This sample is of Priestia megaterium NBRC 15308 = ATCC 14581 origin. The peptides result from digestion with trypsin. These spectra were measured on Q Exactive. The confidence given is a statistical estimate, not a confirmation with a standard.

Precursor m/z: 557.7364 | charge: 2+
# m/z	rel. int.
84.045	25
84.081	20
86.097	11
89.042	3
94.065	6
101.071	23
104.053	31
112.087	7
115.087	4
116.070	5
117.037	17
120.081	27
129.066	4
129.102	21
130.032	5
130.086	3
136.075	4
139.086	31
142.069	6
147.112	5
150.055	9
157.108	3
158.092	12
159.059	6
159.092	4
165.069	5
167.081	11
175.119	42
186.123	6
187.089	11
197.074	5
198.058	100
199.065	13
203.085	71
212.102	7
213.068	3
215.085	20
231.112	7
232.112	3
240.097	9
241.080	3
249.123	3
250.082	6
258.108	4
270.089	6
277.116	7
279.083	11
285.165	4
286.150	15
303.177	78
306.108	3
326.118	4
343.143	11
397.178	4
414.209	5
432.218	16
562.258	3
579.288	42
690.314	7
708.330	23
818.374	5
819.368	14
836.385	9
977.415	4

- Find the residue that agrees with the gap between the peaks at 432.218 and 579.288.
  With a residue mass of 147.068, phenylalanine (F) matches the gap of 147.070.

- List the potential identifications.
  {"M(ox)MQEFEQR": "85%", "MM(ox)QEFEQR": "15%"}
Too few site-determining ions to place the modification firmly.

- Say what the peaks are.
  303.18 → y2
175.12 → y1
579.29 → y4
104.05 → immonium M
120.08 → immonium F
84.05 → immonium E-H2O
101.07 → immonium Q
708.33 → y5
215.09 → b2-CH4SO
432.22 → y3
286.15 → y2-NH3
819.37 → y6-NH3
158.09 → y1-NH3
279.08 → b2
343.14 → b3-CH4SO
836.39 → y6
112.09 → immonium R-NH3
690.31 → y5-H2O
818.37 → y6-H2O
414.21 → y3-H2O
285.17 → y2-H2O
562.26 → y4-NH3
157.11 → y1-H2O

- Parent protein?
  Trigger factor (tig, A0A0B6AMQ8), residues 316 to 323.

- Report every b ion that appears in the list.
  b2.

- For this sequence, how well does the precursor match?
  By calculation the m/z is 557.7364, which means an error of -0.1 ppm.

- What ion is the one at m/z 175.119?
  m/z 175.119 is due to y1, that is, the last residue (R), charge 1+.